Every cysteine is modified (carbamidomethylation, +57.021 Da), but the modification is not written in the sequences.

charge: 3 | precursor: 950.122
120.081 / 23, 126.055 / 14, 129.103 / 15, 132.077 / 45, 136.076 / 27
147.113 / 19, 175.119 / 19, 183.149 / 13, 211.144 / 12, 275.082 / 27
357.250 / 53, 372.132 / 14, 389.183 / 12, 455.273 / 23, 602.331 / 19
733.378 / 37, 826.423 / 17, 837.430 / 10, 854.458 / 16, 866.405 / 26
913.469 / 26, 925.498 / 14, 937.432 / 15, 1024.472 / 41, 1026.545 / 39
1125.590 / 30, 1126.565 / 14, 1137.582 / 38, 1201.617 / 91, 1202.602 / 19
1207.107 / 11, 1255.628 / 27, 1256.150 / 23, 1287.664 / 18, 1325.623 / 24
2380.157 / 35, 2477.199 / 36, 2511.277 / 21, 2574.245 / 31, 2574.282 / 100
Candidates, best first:
* NCPPPVLSQAGYDFTPM[+15.9949]SHNAFLLR, 60%
* anything else, 40%
Neutral mass: 2847.344 Da
Assignments:
2574.282  y23
1201.617  y10
2477.199  y22
2380.157  y21
136.076  imm Y
275.082  b2
120.081  imm F
175.119  y1
1287.664  y23 2+
372.132  b3

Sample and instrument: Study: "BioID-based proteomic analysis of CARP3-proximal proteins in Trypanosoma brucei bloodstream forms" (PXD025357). Sample: Trypanosoma brucei. Proteins were cut into peptides with trypsin. Source instrument: Q Exactive. These are deconvoluted peaks, so an ion of higher charge, the precursor included, can appear at its 1+ m/z.